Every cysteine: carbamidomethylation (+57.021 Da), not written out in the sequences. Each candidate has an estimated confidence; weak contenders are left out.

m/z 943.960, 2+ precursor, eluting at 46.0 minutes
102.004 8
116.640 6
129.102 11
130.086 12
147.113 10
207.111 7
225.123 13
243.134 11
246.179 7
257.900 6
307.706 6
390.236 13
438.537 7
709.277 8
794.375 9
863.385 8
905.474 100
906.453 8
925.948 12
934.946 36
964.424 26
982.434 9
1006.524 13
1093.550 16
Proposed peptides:
1. [Acetyl]-LSLEGDHSTPPSAYGSVK | 40%
Precursor neutral mass: 1885.905 Da
Peaks accounted for: {"y1-H2O+": 129.102, "y1-NH3+": 130.086, "y1+": 147.113, "b2-H2O+": 225.123, "b2+": 243.134, "y2+": 246.179, "y4+": 390.236, "b7+": 794.375, "b8-H2O+": 863.385, "y9+": 905.474, "precursor-H2O++": 934.946, "b9-H2O+": 964.424, "b9+": 982.434, "y10+": 1006.524, "y11+": 1093.550}

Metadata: In terms of species, the sample is from Homo sapiens. Recorded for this sample: run type: fraction series; material: kidney cortex biopsy, pooled; fraction: gel slice 16. Digestion: trypsin. These spectra were measured on Q Exactive HF.